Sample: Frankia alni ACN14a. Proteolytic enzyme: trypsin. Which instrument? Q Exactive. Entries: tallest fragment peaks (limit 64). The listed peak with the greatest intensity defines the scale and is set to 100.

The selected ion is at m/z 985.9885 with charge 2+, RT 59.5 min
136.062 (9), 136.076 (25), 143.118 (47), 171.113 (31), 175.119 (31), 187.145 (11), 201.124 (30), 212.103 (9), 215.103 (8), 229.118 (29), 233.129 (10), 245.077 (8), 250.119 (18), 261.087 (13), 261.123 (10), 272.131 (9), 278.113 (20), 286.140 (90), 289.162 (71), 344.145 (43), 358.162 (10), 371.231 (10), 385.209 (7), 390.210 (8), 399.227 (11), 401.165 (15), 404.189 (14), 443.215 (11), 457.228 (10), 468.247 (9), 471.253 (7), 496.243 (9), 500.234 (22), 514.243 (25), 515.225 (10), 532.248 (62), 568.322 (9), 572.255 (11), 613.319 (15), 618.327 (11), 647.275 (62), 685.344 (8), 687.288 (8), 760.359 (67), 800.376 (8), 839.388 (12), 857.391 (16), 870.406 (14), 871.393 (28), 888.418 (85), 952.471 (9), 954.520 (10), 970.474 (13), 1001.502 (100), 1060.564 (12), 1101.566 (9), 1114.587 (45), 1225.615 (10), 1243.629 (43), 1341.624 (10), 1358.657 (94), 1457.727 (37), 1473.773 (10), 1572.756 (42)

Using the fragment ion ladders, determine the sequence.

For the precursor at m/z 985.9885 in charge state 2+, the neutral mass is 1969.962 Da.

y series, C-terminal residue first, counted from water plus a proton (19.018):
y1 175.119: +156.101 = R
y2 289.162: +114.043 = N
y3 404.189: +115.027 = D
y4 532.248: +128.059 = Q
y5 647.275: +115.027 = D
y6 760.359: +113.084 = L/I
y7 888.418: +128.059 = Q
y8 1001.502: +113.084 = L/I
y9 1114.587: +113.085 = L/I
y10 1243.629: +129.042 = E
y11 1358.657: +115.028 = D
y12 1457.727: +99.070 = V
y13 1572.756: +115.029 = D
Mass difference, last y ion to MH+: 398.21 = an unresolved gap

b ions in order from the N-terminus, measured from a proton (1.007):
b2 171.113: +170.106 = perhaps A + V, or G + L/I (order unknown)
b3 286.140: +115.027 = D
b4 399.227: +113.087 = L/I
b6 613.319: +214.092 = perhaps D + V (order unknown)
b8 857.391: +244.072 = perhaps D + E, or M(+15.99) + P (order unknown)
b9 970.474: +113.083 = L/I

Putting the steps together: [gap 170.106]DLDVDELLQLDQDNR. This is not a full sequence. I and L are not distinguished.

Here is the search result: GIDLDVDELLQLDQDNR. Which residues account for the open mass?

The gap of 170.106 is GI, calculated 170.106.
Its calculated mass is 1969.959 Da, and the precursor gives 1969.962.

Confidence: near certain
Marked peaks: y1 = 175.12; y2 = 289.16; y3 = 404.19; y4 = 532.25; y5 = 647.28; y6 = 760.36; y7 = 888.42; y8 = 1001.50; y9 = 1114.59; y10 = 1243.63; y11 = 1358.66; y12 = 1457.73; y13 = 1572.76; b2 = 171.11; b3 = 286.14; b4 = 399.23; b6 = 613.32; b8 = 857.39; b9 = 970.47; y4-17 = 515.23; y7-18 = 870.41; y7-17 = 871.39; y10-18 = 1225.62; y11-17 = 1341.62; b5-18 = 496.24; b9-18 = 952.47; a2 = 143.12; a4 = 371.23; internal ID-28 = 201.12; internal DV = 215.10; internal ID = 229.12; internal DE = 245.08; internal DLD = 344.15; internal DEL = 358.16; internal DLDV = 443.22; internal IDLD = 457.23